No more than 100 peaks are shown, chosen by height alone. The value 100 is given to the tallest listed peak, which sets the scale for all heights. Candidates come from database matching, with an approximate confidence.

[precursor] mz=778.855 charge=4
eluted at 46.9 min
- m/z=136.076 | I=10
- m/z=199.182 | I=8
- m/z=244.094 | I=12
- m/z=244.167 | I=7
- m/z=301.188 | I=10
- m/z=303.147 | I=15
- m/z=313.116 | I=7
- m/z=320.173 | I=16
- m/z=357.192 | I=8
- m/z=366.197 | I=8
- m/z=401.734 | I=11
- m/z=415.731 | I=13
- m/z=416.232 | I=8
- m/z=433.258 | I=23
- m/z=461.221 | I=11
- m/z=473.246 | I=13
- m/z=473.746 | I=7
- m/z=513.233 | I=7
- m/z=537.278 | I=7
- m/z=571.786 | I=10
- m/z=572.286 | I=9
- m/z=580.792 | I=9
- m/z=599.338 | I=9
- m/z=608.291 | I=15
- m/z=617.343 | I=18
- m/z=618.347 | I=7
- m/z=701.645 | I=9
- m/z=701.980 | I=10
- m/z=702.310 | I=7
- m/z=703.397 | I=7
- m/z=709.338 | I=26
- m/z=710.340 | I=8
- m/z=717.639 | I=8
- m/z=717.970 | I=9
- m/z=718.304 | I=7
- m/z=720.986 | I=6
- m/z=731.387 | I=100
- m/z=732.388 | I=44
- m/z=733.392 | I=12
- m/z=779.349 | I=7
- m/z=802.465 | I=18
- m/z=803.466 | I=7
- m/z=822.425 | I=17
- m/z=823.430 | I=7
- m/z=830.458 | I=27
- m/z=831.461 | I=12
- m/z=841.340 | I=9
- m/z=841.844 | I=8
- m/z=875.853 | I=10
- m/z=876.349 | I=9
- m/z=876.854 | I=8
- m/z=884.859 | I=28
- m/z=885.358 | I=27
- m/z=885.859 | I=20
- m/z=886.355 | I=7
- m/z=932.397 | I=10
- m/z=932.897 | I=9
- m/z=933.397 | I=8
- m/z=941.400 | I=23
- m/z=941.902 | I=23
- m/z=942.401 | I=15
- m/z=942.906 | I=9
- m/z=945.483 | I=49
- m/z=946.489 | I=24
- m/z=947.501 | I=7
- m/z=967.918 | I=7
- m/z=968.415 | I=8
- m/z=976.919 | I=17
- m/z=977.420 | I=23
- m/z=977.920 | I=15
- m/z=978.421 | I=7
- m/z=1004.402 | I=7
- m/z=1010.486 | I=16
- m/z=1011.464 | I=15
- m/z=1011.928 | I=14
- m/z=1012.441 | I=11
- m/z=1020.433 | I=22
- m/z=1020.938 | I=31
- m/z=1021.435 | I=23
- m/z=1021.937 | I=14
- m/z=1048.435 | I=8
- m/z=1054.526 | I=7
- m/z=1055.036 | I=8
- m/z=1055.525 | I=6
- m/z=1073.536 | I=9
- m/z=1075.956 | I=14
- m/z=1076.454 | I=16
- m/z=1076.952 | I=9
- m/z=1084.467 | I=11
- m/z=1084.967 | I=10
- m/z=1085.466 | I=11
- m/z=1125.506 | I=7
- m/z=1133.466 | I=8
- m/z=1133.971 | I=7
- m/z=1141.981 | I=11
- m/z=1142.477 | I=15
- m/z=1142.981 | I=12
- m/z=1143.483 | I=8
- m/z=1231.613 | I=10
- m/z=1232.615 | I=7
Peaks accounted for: no ion series assigned
Proposed peptide: no confident match

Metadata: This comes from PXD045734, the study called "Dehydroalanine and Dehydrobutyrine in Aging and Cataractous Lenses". Sampled organism(s): Homo sapiens. Sample conditions: material: lens fiber cells; extract: urea-insoluble fraction; lens region: inner nucleus. Digestion of the proteins employed trypsin. Acquired on Q Exactive with HCD.